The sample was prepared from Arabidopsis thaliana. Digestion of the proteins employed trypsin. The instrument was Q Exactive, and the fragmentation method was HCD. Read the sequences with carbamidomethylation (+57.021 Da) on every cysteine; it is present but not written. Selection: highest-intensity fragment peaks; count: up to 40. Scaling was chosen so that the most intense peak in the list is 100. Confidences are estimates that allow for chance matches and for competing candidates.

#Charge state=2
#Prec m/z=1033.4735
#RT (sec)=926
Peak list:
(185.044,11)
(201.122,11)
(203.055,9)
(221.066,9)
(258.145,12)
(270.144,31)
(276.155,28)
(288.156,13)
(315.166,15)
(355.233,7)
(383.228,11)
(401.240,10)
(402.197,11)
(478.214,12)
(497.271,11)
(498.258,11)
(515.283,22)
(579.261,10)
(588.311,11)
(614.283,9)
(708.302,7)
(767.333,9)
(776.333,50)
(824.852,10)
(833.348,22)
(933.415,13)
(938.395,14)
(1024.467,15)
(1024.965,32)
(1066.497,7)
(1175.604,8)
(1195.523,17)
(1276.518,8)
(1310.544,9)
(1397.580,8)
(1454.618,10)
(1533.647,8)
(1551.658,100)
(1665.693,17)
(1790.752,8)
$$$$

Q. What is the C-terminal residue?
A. The residue is lysine (K).

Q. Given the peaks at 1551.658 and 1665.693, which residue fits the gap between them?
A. Peak-to-peak difference 114.035; matches asparagine (N), residue mass 114.043.

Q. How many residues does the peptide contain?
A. 19 residues long.

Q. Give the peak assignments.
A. {"276.155": "y2 +EK", "478.214": "y4 +SD", "579.261": "y5 +T", "708.302": "y6 +E", "938.395": "y8 +TE", "1066.497": "y9 +K", "1195.523": "y10 +E", "1310.544": "y11 +D", "1397.580": "y12 +S", "1454.618": "y13 +G", "1551.658": "y14 +P", "776.333": "y14++", "1665.693": "y15 +N", "833.348": "y15++", "933.415": "y17++ +SL", "201.122": "b2 +LS", "288.156": "b3 +S", "401.240": "b4 +L", "515.283": "b5 +N", "258.145": "y2-H2O", "1533.647": "y14-H2O", "767.333": "y14-H2O++", "824.852": "y15-NH3++", "270.144": "b3-H2O", "383.228": "b4-H2O", "497.271": "b5-H2O", "498.258": "b5-NH3", "1024.467": "prec-H2O++", "1024.965": "prec-NH3++", "315.166": "internal SLN", "402.197": "internal SSLN"}

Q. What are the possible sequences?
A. LSSLNPGSDEKTEETSDEK
Confidence: 0.99
Also possible: none found